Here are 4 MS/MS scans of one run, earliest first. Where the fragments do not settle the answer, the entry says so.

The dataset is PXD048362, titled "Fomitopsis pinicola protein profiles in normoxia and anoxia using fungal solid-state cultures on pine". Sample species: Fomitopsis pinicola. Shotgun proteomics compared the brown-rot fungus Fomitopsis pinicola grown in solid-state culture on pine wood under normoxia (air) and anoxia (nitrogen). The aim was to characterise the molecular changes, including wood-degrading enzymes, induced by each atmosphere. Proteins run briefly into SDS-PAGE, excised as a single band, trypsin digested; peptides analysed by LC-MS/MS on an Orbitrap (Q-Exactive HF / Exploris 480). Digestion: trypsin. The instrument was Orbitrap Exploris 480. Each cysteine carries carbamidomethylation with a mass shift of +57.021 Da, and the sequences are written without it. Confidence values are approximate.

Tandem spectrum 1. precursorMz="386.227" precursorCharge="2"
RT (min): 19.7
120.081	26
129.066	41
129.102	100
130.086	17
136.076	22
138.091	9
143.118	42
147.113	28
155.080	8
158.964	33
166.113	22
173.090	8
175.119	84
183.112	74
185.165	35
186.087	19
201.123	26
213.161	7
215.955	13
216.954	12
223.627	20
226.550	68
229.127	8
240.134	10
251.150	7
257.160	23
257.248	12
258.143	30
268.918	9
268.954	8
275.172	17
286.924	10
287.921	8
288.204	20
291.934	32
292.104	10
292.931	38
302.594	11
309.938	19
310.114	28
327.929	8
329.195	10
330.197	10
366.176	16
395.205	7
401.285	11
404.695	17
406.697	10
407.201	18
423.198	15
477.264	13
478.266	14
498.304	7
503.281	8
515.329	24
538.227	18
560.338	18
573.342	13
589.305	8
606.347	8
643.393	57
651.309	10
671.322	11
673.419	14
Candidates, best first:
* GAGANILR [0.40]
* GAGANIIR [0.40]
Fragment annotation (top candidate): y1 = 175.119, y2 = 288.204, y3 = 401.285, y4 = 515.329, y6 = 643.393, b2 = 129.066, b3 = 186.087, y4-NH3 = 498.304

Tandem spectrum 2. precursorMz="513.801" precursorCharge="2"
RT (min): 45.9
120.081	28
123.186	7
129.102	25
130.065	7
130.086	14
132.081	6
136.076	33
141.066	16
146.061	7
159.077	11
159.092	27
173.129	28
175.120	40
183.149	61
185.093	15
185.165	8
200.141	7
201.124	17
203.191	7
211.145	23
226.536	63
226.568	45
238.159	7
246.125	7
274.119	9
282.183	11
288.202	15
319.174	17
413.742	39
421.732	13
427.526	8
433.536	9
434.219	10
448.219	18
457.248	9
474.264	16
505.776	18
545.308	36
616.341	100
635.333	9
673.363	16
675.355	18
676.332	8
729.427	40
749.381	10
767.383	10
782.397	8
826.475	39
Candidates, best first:
* LSPLAAGELR [0.98]
Explained intensity: 39%
Fragment annotation: y1 = 175.120, y2 = 288.202, y4 = 474.264, y5 = 545.308, y6 = 616.341, y7 = 729.427, y8 = 826.475, y8^2 = 413.742, b2 = 201.124, y4-NH3 = 457.248, a2 = 173.129, int(PLA) = 282.183

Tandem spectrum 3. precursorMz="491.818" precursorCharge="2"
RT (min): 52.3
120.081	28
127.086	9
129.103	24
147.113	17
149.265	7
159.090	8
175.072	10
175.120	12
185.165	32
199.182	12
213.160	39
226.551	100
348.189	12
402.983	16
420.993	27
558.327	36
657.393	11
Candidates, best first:
* VLIVPLSNK [0.95]
Explained intensity: 43%
Fragment annotation: y1 = 147.113, y3 = 348.189, y5 = 558.327, y6 = 657.393, b2 = 213.160, y1-H2O = 129.103, a2 = 185.165

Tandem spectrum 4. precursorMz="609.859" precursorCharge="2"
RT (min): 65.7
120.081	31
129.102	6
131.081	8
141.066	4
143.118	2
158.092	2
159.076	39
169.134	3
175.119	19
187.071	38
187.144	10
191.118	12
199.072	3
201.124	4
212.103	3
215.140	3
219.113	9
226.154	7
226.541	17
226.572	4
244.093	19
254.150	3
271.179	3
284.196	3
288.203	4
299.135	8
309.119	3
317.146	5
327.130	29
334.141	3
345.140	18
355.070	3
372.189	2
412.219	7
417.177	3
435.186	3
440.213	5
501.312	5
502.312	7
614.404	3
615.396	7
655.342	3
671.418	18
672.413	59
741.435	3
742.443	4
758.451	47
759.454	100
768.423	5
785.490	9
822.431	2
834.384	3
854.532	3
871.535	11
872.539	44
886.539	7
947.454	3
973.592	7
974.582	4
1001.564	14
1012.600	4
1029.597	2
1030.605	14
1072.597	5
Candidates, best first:
* RLYERKPTR [0.15]
* GILLTAYSPVGK [0.15]
Fragment annotation (top candidate): y1 = 175.119, y4 = 501.312, y1-NH3 = 158.092
Probably mixed in: DAGTISGLNVLR (2+), giving b2 = 187.071, b3 = 244.093, y2 = 288.203, b4 = 345.140, y6 = 671.418, y7 = 758.451, y8 = 871.535